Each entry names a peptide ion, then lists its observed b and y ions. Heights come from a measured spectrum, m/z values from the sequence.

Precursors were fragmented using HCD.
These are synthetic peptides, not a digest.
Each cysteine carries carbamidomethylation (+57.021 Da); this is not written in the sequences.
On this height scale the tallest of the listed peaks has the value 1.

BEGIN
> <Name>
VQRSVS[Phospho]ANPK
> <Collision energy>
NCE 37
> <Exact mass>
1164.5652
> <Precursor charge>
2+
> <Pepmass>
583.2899
147.113 | 0.140 "y1"; 228.134 | 0.050 "b2"; 244.166 | 1.000 "y2"; 358.208 | 0.060 "y3"; 384.235 | 0.070 "b3"; 429.246 | 0.040 "y4"; 471.267 | 0.030 "b4"; 570.336 | 0.050 "b5";
922.414 | 0.060 "b8"
END

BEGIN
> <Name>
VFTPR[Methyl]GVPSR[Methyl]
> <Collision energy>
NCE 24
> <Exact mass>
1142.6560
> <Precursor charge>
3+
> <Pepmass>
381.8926
189.135 | 0.020 "y1"; 247.144 | 0.050 "b2"; 373.219 | 0.040 "y3"; 398.743 | 0.170 "y7++"; 449.267 | 0.820 "y8++"; 522.801 | 1.000 "y9++"; 529.309 | 0.020 "y5"
END

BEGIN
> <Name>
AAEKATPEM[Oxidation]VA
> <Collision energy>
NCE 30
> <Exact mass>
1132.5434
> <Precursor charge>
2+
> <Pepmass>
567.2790
143.081 | 0.240 "b2"; 189.123 | 0.540 "y2"; 335.182 | 0.040 "b7++"; 336.159 | 0.120 "y3"; 399.703 | 0.220 "b8++"; 471.256 | 0.180 "b5"; 473.221 | 0.840 "b9++"; 522.755 | 0.040 "b10++";
562.254 | 0.400 "y5"; 572.304 | 1.000 "b6"; 798.399 | 0.680 "b8"; 945.435 | 0.920 "b9"
END

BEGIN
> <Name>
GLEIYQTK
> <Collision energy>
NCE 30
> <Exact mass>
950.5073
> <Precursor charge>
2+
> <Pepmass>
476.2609
147.113 | 0.050 "y1"; 171.113 | 0.710 "b2"; 248.160 | 0.370 "y2"; 270.145 | 0.060 "y4++"; 300.155 | 0.250 "b3"; 376.219 | 0.200 "y3"; 413.239 | 0.020 "b4"; 539.282 | 0.820 "y4";
652.366 | 0.630 "y5"; 781.409 | 1.000 "y6"
END

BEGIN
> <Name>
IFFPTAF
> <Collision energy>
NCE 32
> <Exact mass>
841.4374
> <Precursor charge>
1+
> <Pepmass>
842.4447
166.086 | 0.150 "y1"; 237.123 | 0.180 "y2"; 261.160 | 0.580 "b2"; 338.171 | 0.170 "y3"; 408.228 | 0.080 "b3"; 435.224 | 1.000 "y4"; 582.292 | 0.200 "y5"
END

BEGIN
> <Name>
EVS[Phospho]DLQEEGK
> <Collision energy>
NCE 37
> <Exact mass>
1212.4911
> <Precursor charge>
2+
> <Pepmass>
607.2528
147.113 | 0.280 "y1"; 204.134 | 1.000 "y2"; 229.118 | 0.100 "b2"; 333.177 | 0.510 "y3"; 462.219 | 0.850 "y4"; 511.144 | 0.030 "b4"; 590.278 | 0.490 "y5"; 703.362 | 0.430 "y6";
818.389 | 0.140 "y7"; 985.387 | 0.070 "y8"
END